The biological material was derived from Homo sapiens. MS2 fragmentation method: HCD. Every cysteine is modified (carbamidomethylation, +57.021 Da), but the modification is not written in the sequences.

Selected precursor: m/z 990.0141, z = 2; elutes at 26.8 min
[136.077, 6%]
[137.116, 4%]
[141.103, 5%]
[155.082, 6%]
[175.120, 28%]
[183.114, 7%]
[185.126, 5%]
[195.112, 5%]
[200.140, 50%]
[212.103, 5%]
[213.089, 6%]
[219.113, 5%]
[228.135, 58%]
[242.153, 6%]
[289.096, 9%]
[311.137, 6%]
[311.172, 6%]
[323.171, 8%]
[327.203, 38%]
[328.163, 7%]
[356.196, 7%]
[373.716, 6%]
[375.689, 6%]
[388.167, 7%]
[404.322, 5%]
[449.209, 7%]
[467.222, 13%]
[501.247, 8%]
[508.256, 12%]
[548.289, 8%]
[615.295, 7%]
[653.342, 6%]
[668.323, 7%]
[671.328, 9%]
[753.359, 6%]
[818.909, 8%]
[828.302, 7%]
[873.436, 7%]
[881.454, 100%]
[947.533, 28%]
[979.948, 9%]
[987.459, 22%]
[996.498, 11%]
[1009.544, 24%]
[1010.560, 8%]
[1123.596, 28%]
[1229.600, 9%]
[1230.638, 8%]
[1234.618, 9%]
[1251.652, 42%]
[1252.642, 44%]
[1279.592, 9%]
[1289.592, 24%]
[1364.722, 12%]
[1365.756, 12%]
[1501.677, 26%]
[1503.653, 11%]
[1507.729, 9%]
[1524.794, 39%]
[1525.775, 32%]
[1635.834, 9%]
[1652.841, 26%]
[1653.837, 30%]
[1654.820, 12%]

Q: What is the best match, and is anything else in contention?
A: NLVQCIQNKPLYFADR - 99%

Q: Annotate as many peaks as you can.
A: imm Y = 136.077, y1 = 175.120, a2 = 200.140, internal FA = 219.113, b2 = 228.135, internal IQ = 242.153, internal QC = 289.096, b3 = 327.203, internal IQN = 356.196, internal VQC = 388.167, internal LVQC = 501.247, y4 = 508.256, b5 = 615.295, y5 = 671.328, y7 = 881.454, y8 = 1009.544, y9 = 1123.596, y10-17 = 1234.618, y10 = 1251.652, y11 = 1364.722, y12-17 = 1507.729, y13 = 1652.841, y13 iso1 = 1653.837

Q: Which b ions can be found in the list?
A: b2, b3 and b5.